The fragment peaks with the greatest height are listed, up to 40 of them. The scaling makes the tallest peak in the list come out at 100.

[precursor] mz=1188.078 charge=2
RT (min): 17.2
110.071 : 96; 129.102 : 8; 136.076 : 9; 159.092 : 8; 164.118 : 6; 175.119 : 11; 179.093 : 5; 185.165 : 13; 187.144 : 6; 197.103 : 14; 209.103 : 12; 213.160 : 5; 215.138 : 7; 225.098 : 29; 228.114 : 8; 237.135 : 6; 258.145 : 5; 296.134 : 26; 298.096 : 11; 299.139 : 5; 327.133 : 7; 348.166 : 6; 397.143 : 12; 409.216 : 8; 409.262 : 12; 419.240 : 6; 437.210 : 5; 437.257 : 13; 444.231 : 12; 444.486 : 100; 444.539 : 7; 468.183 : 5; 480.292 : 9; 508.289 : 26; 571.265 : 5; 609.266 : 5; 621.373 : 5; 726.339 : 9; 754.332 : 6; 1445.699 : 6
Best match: VISHAISEHVEDAGVHSGDATLM (60%) or something unlisted (40%)
Peaks accounted for: 213.160 (b2) | 508.289 (b5) | 621.373 (b6) | 1445.699 (b14) | 419.240 (b4-H2O) | 185.165 (a2) | 480.292 (a5) | 296.134 (int. SHA) | 110.071 (immonium H)

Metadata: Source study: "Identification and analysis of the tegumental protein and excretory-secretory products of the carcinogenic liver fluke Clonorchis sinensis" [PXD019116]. Species in the dataset: Rattus norvegicus and Clonorchis sinensis. Proteolysis: trypsin. Spectra were acquired on LTQ Orbitrap Elite.